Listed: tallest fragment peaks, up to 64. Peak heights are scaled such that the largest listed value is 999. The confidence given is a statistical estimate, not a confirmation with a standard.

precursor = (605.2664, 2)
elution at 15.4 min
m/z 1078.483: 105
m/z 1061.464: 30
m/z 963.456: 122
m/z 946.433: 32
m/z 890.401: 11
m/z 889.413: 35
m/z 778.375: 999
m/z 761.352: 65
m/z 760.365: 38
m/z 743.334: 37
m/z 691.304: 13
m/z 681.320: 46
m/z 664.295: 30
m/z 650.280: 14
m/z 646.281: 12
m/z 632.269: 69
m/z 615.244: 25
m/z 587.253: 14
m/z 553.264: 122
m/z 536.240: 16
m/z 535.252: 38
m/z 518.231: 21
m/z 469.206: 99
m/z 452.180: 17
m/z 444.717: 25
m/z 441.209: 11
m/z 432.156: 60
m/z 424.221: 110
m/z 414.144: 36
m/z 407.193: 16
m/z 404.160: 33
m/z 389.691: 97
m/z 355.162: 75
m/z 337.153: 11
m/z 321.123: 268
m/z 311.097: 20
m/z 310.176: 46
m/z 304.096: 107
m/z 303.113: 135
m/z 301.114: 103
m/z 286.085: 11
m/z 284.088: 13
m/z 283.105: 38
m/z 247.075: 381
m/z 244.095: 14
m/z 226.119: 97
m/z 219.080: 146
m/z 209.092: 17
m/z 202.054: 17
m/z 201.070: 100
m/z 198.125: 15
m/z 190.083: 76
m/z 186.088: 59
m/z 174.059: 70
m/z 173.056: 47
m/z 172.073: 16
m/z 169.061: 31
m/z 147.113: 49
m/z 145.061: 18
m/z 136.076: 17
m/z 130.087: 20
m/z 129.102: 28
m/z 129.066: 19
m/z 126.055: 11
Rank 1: MN(+0.98)GQPQENYK, 0.99
Modified residues: deamidation on N2; Chemical formula: C50H76N14O19S; Calculated mass: 1208.5132 Da; Intensity explained: 77%; Residues whose order the peaks leave open: none
Annotated peaks: 778.375 [y6]; 247.075 [b2]; 219.080 [a2]; 963.456 [y8]; 553.264 [y4]; 424.221 [y3]; 304.096 [b3]; 1078.483 [y9]; 301.114 [internal N(+0.98)GQ]; 469.206 [internal PQEN]; 226.119 [internal QP]; 389.691 [y6++]; 355.162 [internal PQE]; 632.269 [internal PQENY]; 761.352 [y6-NH3]; 432.156 [b4]; 186.088 [internal GQ]; 147.113 [y1]; 173.056 [internal N(+0.98)G]; 681.320 [y5]; 310.176 [y2]; 760.365 [y6-H2O]; 535.252 [y4-H2O]; 414.144 [b4-H2O]; 889.413 [y7-NH3]; 404.160 [a4]; 946.433 [y8-NH3]; 664.295 [y5-NH3]; 1061.464 [y9-NH3]; 129.102 [y1-H2O]; 444.717 [y7-H2O++]; 130.087 [y1-NH3]; 145.061 [internal N(+0.98)G-CO]; 136.076 [Imm-Y]; 536.240 [y4-NH3]; 407.193 [y3-NH3]; 198.125 [internal QP-CO]; 244.095 [internal EN]; 337.153 [internal PQE-H2O]; 286.085 [b3-H2O]

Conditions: This sample is of Homo sapiens origin. The peptides come from proteins digested with trypsin. Measured on Q Exactive (HCD).